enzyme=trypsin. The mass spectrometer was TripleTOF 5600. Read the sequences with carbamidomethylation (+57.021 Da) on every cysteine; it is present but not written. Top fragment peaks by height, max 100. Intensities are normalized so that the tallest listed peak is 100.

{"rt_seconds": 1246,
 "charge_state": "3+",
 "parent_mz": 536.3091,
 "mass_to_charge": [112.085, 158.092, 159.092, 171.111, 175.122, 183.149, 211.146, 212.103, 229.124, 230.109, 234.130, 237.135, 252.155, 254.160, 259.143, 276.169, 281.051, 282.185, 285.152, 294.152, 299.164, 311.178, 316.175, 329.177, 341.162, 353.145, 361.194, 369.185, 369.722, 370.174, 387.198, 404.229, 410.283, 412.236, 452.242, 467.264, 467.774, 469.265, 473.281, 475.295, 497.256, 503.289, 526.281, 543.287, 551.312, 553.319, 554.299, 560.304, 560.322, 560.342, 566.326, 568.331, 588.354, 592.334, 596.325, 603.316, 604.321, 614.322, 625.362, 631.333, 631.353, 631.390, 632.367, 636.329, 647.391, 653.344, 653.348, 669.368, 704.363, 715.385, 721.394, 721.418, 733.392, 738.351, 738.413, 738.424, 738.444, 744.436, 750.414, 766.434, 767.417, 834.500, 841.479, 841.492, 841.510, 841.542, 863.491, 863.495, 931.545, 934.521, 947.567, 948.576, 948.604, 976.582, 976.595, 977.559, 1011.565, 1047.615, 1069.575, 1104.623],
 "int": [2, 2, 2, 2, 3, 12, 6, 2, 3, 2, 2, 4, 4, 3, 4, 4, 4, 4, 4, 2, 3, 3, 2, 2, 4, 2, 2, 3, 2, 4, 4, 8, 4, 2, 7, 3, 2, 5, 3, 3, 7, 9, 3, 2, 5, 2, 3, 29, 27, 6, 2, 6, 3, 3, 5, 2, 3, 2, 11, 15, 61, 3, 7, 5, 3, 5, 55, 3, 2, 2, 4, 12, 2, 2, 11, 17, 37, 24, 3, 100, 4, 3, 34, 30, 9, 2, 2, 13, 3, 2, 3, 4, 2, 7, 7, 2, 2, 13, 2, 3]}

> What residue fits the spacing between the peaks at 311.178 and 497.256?
They sit 186.078 apart, and that matches tryptophan (W) (residue mass 186.079).

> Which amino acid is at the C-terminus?
R (arginine).

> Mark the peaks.
175.122 y1 +R, 276.169 y2 +T, 404.229 y3 +Q, 503.289 y4 +V, 252.155 y4++, 560.322 y5 +G, 631.353 y6 +A, 316.175 y6++, 744.436 y7 +L, 841.492 y8 +P, 254.160 b2 +RP, 311.178 b3 +G, 497.256 b4 +W, 596.325 b5 +V, 653.348 b6 +G, 766.434 b7 +L, 863.491 b8 +P, 976.582 b9 +L, 1047.615 b10 +A, 1104.623 b11 +G, 158.092 y1-NH3, 259.143 y2-NH3, 387.198 y3-NH3, 543.287 y5-NH3, 614.322 y6-NH3, 412.236 y8-H2O++, 237.135 b2-NH3, 294.152 b3-NH3, 636.329 b6-NH3, 469.265 a4, 568.331 a5, 625.362 a6, 738.444 a7, 948.576 a9, 171.111 int(GL), 183.149 int(LP-CO), 211.146 int(LP), 341.162 int(PGW), 566.326 int(PLAGVQ), 159.092 immonium W

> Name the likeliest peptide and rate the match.
RPGWVGLPLAGVQTR (confidence 0.99)

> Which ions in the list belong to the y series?
y1, y2, y3, y4, y5, y6, y7 and y8.

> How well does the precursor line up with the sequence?
The expected m/z is 536.3107, making the error -3.0 ppm.